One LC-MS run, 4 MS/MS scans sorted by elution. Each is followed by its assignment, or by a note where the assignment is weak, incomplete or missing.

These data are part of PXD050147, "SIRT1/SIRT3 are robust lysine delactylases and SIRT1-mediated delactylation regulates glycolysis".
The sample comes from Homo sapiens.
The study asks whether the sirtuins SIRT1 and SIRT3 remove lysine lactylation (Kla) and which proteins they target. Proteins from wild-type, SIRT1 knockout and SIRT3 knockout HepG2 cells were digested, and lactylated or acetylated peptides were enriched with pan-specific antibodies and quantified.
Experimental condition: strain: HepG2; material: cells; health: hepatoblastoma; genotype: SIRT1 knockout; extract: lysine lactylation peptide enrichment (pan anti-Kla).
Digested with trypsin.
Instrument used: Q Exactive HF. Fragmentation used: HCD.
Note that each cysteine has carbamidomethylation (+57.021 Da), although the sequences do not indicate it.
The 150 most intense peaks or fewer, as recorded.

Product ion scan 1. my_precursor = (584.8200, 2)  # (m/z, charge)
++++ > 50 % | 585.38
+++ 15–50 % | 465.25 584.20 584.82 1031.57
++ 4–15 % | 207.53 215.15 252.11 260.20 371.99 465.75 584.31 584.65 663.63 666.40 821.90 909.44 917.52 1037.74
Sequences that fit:
1. HNAK(+72.02)TVGEIK, less likely, 35%
Fragment assignments: y2 260.20, y8 917.52, y9 1031.57, b2 252.11, b8 909.44, parent^2 584.82

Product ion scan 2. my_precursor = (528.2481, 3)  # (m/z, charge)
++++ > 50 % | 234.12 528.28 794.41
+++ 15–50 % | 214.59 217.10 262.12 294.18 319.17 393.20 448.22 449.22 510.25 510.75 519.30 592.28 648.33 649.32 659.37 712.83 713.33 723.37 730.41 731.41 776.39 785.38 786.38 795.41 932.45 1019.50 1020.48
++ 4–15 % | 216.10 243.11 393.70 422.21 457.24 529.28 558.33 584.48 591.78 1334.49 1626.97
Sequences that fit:
1. ASGANYSFHK(+72.02)ESGR, highly likely, 90%
Error: +3.3 ppm
Source protein: Drebrin-like protein (DBNL, Q9UJU6)
Fragment assignments: y3 319.17, y4 448.22, y5 648.33, y6 785.38, y6^2 393.20, y7 932.45, y8 1019.50, y8^2 510.25, y9^2 591.78, y12^2 712.83, b3 216.10, internal GAN 243.11, y6^2 iso1 393.70, y8^2 iso1 510.75, y12^2 iso1 713.33, y6 iso1 786.38

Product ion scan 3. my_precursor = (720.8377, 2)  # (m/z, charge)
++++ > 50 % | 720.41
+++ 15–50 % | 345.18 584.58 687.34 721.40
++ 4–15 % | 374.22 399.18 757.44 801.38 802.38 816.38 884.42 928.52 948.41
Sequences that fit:
1. SGK(+72.02)FM(+15.99)NPTDQAR isolated at M+1, about even, 40%
Fragment assignments: y3 374.22, y6 687.34, y7 801.38, b3 345.18, y8-64 884.42

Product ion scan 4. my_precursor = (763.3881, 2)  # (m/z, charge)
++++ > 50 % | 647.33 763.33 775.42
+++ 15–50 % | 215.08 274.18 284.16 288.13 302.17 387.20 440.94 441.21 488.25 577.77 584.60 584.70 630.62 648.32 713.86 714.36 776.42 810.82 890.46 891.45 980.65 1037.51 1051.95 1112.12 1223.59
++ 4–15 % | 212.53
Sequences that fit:
1. K(+72.02)TWFDKPNFNR isolated at M+1, highly likely, 90%
Source protein: RNA-binding protein 26 (RBM26, Q5T8P6)
Fragment assignments: y5 647.33, y6 775.42, y7 890.46, y8 1037.51, y9 1223.59, b2 302.17, b3 488.25, b2-18 284.16, a2 274.18, internal TW 288.13, y6 iso1 776.42, y7 iso1 891.45